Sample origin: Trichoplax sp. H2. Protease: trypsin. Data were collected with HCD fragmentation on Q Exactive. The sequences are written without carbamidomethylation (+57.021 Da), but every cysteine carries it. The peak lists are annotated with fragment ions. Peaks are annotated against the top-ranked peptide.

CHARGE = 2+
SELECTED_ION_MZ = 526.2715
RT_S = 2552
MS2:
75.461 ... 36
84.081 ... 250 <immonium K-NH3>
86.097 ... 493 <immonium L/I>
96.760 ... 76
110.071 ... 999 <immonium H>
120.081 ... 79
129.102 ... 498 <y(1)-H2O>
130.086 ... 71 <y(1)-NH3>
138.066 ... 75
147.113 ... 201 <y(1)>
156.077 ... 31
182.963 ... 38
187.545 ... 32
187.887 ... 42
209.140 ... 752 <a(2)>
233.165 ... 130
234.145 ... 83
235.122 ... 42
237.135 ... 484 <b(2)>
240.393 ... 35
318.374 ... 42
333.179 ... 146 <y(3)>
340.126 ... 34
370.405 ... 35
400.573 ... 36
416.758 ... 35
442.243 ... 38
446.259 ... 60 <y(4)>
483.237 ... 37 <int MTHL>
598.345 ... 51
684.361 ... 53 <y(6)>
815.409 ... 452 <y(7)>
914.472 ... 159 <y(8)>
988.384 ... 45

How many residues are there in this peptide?
A total of 9 residues.

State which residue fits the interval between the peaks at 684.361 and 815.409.
The distance between the peaks is 131.048, which fits the residue mass of methionine (M), 131.040.

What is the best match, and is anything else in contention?
HVMTHLGEK
P(correct): 99%
Could also be: none

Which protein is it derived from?
Calmodulin (TRIADDRAFT_37105, B3RJX8, Trichoplax adhaerens), residues 108 to 116.

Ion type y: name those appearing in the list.
y1, y3, y4, y6, y7 and y8.

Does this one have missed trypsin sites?
Count: 0.